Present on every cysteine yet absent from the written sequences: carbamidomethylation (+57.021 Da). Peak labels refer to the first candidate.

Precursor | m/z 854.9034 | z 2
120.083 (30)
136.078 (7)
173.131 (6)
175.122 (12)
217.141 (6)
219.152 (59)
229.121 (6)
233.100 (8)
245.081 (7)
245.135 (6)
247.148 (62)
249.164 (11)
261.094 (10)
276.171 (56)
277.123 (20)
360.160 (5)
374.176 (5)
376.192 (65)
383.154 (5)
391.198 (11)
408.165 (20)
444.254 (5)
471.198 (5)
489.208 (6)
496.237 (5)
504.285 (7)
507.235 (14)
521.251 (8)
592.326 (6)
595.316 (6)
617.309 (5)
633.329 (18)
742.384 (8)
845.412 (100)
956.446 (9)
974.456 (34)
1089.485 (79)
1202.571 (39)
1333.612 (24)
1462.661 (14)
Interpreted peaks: y1 at 175.122 | y2 at 276.171 | y3 at 391.198 | y4 at 504.285 | y5 at 633.329 | y7 at 845.412 | y8 at 974.456 | y9 at 1089.485 | y10 at 1202.571 | y11 at 1333.612 | y12 at 1462.661 | b2 at 247.148 | b3 at 376.192 | b4 at 507.235 | y3-NH3 at 374.176 | y8-H2O at 956.446 | a2 at 219.152 | int ML-CO at 217.141 | int LD at 229.121 | int EM-CO at 233.100 | int DE at 245.081 | int ML at 245.135 | int EM at 261.094 | int FE at 277.123 | int FEM at 408.165 | int EMLD at 489.208 | int FEML at 521.251 | imm F at 120.083
Suggested sequence: VFEMLDEPDEIDTR (secure)
Modifications: none
Molecular formula: C73H113N17O28S
Mass error: +15.3 ppm
Matched intensity: 91%
Cleavages seen: 11 of 13
From protein: ABC transporter ATP-binding protein (BTBSAS_160006, A0A1D2L2S1)
Residues: 334-347
Neutral mass: 1707.792 Da
Order not shown by the fragments: V1-F2, P8-D9

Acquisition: Sample details: material: bacterial cells; medium: meat simulation medium; time: exponential growth phase. The protease used was trypsin. The instrument was Q Exactive HF-X, and the fragmentation method was HCD.